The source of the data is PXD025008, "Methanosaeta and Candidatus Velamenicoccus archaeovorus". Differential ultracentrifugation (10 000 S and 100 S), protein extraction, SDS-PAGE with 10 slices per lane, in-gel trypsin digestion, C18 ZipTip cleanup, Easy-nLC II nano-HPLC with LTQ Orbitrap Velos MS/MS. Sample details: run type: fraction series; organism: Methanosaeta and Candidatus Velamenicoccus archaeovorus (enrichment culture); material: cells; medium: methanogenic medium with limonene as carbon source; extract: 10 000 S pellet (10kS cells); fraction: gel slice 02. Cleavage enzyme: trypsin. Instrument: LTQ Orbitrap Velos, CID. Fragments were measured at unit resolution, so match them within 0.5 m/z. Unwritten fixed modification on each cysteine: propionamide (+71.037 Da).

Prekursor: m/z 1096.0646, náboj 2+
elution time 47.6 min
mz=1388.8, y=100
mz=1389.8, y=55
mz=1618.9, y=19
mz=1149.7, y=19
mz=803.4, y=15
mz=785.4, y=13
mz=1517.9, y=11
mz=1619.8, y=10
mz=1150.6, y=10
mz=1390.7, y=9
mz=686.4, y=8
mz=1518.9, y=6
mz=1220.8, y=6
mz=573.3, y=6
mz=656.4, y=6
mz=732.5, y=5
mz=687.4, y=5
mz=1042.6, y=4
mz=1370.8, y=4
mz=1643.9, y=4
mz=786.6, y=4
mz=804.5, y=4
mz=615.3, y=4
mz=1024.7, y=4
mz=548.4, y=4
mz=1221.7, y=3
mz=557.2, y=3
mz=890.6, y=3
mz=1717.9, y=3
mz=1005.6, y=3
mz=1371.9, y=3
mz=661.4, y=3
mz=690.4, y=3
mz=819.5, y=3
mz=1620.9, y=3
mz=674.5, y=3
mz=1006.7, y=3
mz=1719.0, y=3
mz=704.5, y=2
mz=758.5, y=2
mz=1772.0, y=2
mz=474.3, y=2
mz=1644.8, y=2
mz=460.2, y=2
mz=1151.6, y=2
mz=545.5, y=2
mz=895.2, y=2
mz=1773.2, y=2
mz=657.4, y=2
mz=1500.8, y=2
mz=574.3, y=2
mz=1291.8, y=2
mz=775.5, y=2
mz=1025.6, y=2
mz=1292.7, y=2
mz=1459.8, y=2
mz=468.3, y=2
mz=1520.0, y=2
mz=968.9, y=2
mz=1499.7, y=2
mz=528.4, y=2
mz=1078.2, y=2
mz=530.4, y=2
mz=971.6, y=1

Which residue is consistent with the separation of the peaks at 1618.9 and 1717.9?
Gap: 99.0 | Match: valine (V) | Residue mass: 99.1

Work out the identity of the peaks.
* 548.4 = y5
* 661.4 = y6
* 732.5 = y7
* 819.5 = y8
* 890.6 = y9
* 1005.6 = y10
* 1149.7 = y12
* 1220.8 = y13
* 1388.8 = y15
* 1517.9 = y16
* 1618.9 = y17
* 1717.9 = y18
* 474.3 = b5
* 573.3 = b6
* 674.5 = b7
* 803.4 = b8
* 971.6 = b10
* 1042.6 = b11
* 1459.8 = b16
* 1643.9 = b18
* 1370.8 = y15-H2O
* 656.4 = b7-H2O
* 785.4 = b8-H2O
* 1024.7 = b11-H2O
* 574.3 = b6 iso1
* 657.4 = b7-H2O iso1
* 786.6 = b8-H2O iso1
* 804.5 = b8 iso1
* 1025.6 = b11-H2O iso1
* 1150.6 = y12 iso1
* 1221.7 = y13 iso1
* 1371.9 = y15-H2O iso1
* 1389.8 = y15 iso1
* 1518.9 = y16 iso1
* 1619.8 = y17 iso1
* 1644.8 = b18 iso1
* 1719.0 = y18 iso1

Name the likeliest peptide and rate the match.
1) LAAFAVTEPAAGSDASAIQTTAK | confident

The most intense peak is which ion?
The signal at m/z 1388.8 corresponds to y15, namely the last 15 residues (PAAGSDASAIQTTAK), charge 1+.